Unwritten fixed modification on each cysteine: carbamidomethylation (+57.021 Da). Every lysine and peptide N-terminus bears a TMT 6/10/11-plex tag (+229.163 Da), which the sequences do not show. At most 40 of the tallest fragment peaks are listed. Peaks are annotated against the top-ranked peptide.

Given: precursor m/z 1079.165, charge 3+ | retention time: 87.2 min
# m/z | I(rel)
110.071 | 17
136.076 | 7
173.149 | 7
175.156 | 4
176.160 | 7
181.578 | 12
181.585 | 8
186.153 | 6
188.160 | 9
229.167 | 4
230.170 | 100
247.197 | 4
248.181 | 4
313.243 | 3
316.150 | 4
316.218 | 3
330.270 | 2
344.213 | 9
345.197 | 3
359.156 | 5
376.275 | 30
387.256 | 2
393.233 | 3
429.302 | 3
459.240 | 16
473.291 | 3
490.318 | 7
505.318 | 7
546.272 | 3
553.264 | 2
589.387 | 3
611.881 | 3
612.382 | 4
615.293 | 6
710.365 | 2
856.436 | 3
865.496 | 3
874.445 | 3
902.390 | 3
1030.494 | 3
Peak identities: [(376.28, "y1 +K"), (490.32, "y2 +N"), (589.39, "y3 +V"), (865.50, "y5 +FE"), (611.88, "y6^2+ +K"), (874.45, "y10^2+"), (344.21, "b1 +N"), (459.24, "b2 +D"), (546.27, "b3 +S"), (473.29, "y2-NH3"), (615.29, "b4-H3PO4"), (856.44, "b6-H3PO4"), (316.22, "a1"), (136.08, "imm(Y)"), (230.17, "cleaved tag"), (612.38, "y6^2+ iso1")]
Leading candidate: NDSS[+79.9663]LQYEQNNDT[+79.9663]DKFEVNK - possible, 45%; or NDSS[+79.9663]LQY[+79.9663]EQNNDTDKFEVNK - unlikely, 30%; or NDSSLQY[+79.9663]EQNNDT[+79.9663]DKFEVNK - unlikely, 20%
Positional isomers that this scan does not fully resolve.
From protein: Uncharacterized protein (PF3D7_0922800, C0H552)
Protein's organism: Plasmodium falciparum
Measured neutral mass: 3234.473 Da

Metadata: Sample from Plasmodium falciparum 3D7. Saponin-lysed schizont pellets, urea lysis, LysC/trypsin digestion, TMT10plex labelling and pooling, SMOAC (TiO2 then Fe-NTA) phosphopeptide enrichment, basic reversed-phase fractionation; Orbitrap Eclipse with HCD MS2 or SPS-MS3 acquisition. Sample details: strain: 3D7 DiCre PP7-HA:loxP; material: schizonts (saponin-lysed parasite pellet); medium: RPMI 1640 with Albumax II in human erythrocytes; extract: SMOAC phosphopeptide enrichment, basic reversed-phase fractionation; tmt channels: vehicle (DMSO) vs rapamycin-induced PP7 disruption, 5 each; fraction: fraction 4. The sample was digested using trypsin. For these measurements the instrument was Orbitrap Eclipse and fragmentation was done by HCD.